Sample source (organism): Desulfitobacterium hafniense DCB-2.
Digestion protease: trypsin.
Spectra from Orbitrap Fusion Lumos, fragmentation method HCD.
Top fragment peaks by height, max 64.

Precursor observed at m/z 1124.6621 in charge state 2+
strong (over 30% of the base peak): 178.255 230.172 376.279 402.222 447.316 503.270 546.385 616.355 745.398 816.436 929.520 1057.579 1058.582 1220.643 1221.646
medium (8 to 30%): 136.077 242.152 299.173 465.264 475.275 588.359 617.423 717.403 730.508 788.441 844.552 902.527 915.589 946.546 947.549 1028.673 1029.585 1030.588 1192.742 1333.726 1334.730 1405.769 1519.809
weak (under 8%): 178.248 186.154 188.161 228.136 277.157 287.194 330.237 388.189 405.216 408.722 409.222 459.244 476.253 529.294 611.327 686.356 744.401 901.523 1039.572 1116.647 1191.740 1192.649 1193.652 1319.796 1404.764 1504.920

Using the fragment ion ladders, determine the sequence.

Charge 2+ and m/z 1124.6621 put the neutral mass of the precursor at 2247.310 Da.

The y-ion series, read from the C-terminus, with a start of 19.018 (water plus a proton):
y1 376.279: +357.261 = K(+229.16)
y2 447.316: +71.037 = A
y3 546.385: +99.069 = V
y4 617.423: +71.038 = A
y5 730.508: +113.085 = L/I
y6 844.552: +114.044 = N
y7 915.589: +71.037 = A
y8 1028.673: +113.084 = L/I
y9 1191.740: +163.067 = Y
y10 1319.796: +128.056 = Q
From: last y ion; to: whole peptide (MH+); difference: 928.52 = a gap (residues unknown)

We read the b series from the N-terminus, starting from a proton (1.007):
b1 287.194: +286.187 = G with the terminal +229.16
b2 402.222: +115.028 = D
b3 503.270: +101.048 = T
b4 616.355: +113.085 = L/I
b5 745.398: +129.043 = E
b6 816.436: +71.038 = A
b7 929.520: +113.084 = L/I
b8 1057.579: +128.059 = Q
b9 1220.643: +163.064 = Y
b10 1333.726: +113.083 = L/I
b11 1404.764: +71.038 = A

Matched peptide: (tmt)-GDTLEALQYLANLAVAK(tmt). Calculated mass: 2247.288 Da. The steps do not tell L from I, so the letters chosen there are not shown by the ladders.

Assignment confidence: 99%
Identified fragments: y1 +K(tmt) at 376.28, y2 +A at 447.32, y3 +V at 546.39, y4 +A at 617.42, y5 +L at 730.51, y6 +N at 844.55, y7 +A at 915.59, y8 +L at 1028.67, y9 +Y at 1191.74, y10 +Q at 1319.80, b1 +(tmt)-G at 287.19, b2 +D at 402.22, b3 +T at 503.27, b4 +L at 616.36, b5 +E at 745.40, b6 +A at 816.44, b7 +L at 929.52, b8 +Q at 1057.58, b9 +Y at 1220.64, b10 +L at 1333.73, b11 +A at 1404.76, b8-H2O at 1039.57, a3 at 475.28, a4 at 588.36, a5 at 717.40, a6 at 788.44, a7 at 901.52, a8 at 1029.59, a9 at 1192.65, int NL at 228.14, int LQ at 242.15, int YL at 277.16, int LAN at 299.17, int LQY at 405.22, int ALQY at 476.25, imm Y at 136.08, whole tag at 230.17, a7+i at 902.53, a8+i at 1030.59, b8+i at 1058.58, y9+i at 1192.74, a9+i at 1193.65, b9+i at 1221.65, b10+i at 1334.73, b11+i at 1405.77